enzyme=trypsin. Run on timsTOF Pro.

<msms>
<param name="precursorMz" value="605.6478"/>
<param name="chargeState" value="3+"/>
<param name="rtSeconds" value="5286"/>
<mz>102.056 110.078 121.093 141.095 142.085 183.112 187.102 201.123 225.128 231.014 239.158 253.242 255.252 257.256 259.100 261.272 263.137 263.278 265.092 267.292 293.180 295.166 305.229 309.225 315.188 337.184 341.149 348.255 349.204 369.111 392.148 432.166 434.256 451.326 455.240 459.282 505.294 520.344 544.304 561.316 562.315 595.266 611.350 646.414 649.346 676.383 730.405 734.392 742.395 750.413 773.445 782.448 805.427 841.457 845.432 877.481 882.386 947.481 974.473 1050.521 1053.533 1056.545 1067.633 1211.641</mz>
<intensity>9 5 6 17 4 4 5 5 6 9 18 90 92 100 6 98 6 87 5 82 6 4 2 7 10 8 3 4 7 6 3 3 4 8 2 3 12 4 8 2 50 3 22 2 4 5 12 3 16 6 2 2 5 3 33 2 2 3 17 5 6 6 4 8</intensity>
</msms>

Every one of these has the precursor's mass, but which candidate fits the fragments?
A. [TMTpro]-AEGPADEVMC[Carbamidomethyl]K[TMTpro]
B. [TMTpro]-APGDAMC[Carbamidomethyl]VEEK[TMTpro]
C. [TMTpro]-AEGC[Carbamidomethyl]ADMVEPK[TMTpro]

Answer: A ([TMTpro]-AEGPADEVMC[Carbamidomethyl]K[TMTpro]).

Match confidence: 0.99
Matched peaks:
611.35  y2
742.40  y3
841.46  y4
505.29  b2
562.32  b3
730.41  b5
845.43  b6
974.47  b7
544.30  b3-H2O
348.26  a1
102.06  imm. E